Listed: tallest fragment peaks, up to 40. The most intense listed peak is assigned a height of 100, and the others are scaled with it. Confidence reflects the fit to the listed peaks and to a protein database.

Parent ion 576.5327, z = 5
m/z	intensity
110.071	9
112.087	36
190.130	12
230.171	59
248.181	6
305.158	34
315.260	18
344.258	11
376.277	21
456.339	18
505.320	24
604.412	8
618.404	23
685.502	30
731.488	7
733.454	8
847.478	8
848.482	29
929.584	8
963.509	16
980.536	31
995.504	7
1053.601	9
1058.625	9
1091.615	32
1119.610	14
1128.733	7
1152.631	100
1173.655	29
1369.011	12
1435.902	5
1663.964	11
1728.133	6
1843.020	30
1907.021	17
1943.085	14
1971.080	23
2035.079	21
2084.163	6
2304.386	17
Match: [TMT6plex]-K[TMT6plex]VENEDM[Oxidation]NK[TMT6plex]DQILLEK[TMT6plex] [99%]
Molecular formula: C114[13C]16H220N26[15N]4O39S | Theoretical neutral mass: 2877.6293 Da | Precursor error: -0.8 ppm | Backbone bonds with an ion: 9 of 15 | Source protein: Septin-2 (SEPTIN2, Q15019) | Residues: 310-325 | Organism: Homo sapiens | Measured neutral mass: 2877.627 Da
Peak assignments: cleaved tag = 230.17; y1 = 376.28; y2 = 505.32; y3 = 618.40; y4 = 731.49; b4 = 929.58; b5 = 1058.63; b6 = 1173.66; b10-CH4SO = 1843.02; b10 = 1907.02; b11-CH4SO = 1971.08; b11 = 2035.08; b12-CH4SO = 2084.16

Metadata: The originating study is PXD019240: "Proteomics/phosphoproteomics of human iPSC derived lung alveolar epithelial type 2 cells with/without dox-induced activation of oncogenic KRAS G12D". The sample was obtained from Homo sapiens. Protein cleavage by trypsin. Which instrument? Q Exactive HF-X. The software merged each recognised isotope cluster into one peak at charge 1.